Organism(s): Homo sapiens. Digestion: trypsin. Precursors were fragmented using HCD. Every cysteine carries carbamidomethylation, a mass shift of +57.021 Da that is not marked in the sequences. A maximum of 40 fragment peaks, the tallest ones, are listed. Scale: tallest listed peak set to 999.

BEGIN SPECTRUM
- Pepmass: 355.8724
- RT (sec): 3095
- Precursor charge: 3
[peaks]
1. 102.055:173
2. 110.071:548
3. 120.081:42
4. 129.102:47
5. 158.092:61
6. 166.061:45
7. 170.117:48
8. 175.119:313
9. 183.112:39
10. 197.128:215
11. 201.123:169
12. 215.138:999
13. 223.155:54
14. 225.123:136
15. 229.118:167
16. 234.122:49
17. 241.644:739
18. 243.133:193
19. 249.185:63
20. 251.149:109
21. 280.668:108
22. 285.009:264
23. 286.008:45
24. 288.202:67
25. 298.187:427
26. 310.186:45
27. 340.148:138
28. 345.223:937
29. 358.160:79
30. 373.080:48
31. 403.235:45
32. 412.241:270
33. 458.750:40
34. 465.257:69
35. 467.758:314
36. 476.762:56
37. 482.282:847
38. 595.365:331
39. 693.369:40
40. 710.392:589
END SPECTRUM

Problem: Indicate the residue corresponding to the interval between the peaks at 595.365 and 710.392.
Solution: With a residue mass of 115.027, aspartate (D) matches the gap of 115.027.

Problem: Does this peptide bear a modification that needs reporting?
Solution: Negative.

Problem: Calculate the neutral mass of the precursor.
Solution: Mass (neutral) 1064.595 Da, computed as (m/z − 1.00728) × 3.

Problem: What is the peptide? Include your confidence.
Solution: LELDLHGLR, 99%

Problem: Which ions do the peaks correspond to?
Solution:
a2 215.138
y3 345.223
y4 482.282
y4(2+) 241.644
y6 710.392
Imm-H 110.071
y5(2+) 298.187
y5 595.365
y8-18(2+) 467.758
y1 175.119
y7(2+) 412.241
b2 243.133
Imm-E 102.055
LD-28 internal 201.123
LD internal 229.118
ELD-18 internal 340.148
b2-18 225.123
LH internal 251.149
ELD internal 358.160
y4-17 465.257
y2 288.202
y1-17 158.092
y8(2+) 476.762
LH-28 internal 223.155
y7-18(2+) 403.235
y6-17 693.369

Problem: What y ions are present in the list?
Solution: y1, y2, y3, y4, y5, y6, y7 and y8.

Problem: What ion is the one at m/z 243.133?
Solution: Assignment for m/z 243.133: b2, i.e. the first 2 residues (LE), charge 1+.

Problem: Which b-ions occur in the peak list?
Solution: b2.

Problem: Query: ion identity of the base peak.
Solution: You are looking at a2 at m/z 215.138, which corresponds to the first 2 residues (LE), charge 1+, minus CO.